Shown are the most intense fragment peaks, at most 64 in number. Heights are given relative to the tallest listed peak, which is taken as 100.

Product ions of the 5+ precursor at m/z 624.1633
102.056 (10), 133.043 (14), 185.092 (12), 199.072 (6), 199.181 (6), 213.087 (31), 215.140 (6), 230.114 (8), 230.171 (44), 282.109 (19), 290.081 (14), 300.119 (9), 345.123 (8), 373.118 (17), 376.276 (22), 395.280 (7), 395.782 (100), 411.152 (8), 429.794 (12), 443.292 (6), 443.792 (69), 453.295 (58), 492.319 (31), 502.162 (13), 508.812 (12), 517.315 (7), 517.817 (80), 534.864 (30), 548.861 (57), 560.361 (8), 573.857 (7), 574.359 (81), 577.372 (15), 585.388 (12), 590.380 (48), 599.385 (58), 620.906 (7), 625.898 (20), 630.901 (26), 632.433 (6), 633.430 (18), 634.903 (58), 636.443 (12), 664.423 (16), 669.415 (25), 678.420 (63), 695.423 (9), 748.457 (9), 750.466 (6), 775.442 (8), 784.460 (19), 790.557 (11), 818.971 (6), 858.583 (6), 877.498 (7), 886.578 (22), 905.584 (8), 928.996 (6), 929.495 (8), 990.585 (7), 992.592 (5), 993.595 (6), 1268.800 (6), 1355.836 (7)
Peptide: (tmt)-LK(tmt)GEPLTASPDC(cam)EIIEDGK(tmt)K(tmt) [99%]
Chemical formula: C126[13C]16H238N28[15N]4O42S; Share of listed intensity explained: 82%; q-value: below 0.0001; Organism: Mus musculus; Neutral mass: 3115.780 Da; Order not fixed by the main ion series: L1-E4, P10-D11, G18-K19
Peak identities: {"395.782": "y3²⁺", "574.359": "y6²⁺", "517.817": "y5²⁺", "443.792": "b4²⁺", "678.420": "b9²⁺", "453.295": "y4²⁺", "599.385": "b7²⁺", "634.903": "b8²⁺", "548.861": "b6²⁺", "590.380": "b7-H2O²⁺", "230.171": "cleaved tag", "213.087": "int PD", "492.319": "b5²⁺", "630.901": "y7²⁺", "669.415": "b9-H2O²⁺", "886.578": "b4", "376.276": "y1", "625.898": "b8-H2O²⁺", "282.109": "int SPD-H2O", "784.460": "b11²⁺", "373.118": "int PDC(cam)", "290.081": "int C(cam)E", "133.043": "immonium C(cam)", "502.162": "int PDC(cam)E", "508.812": "y5-H2O²⁺", "185.092": "int SP", "790.557": "y3", "102.056": "immonium E", "300.119": "int SPD", "695.423": "y8²⁺", "905.584": "y4", "775.442": "y9²⁺", "929.495": "b13²⁺+i", "1355.836": "b9", "215.140": "int LT", "1268.800": "b8", "858.583": "a4", "928.996": "b13²⁺"}

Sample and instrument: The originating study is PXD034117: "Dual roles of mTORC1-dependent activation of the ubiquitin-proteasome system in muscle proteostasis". The sample analysed here came from Mus musculus. Conditions of this sample: material: skeletal muscle. Digestion was done with trypsin. The instrument was Q Exactive HF.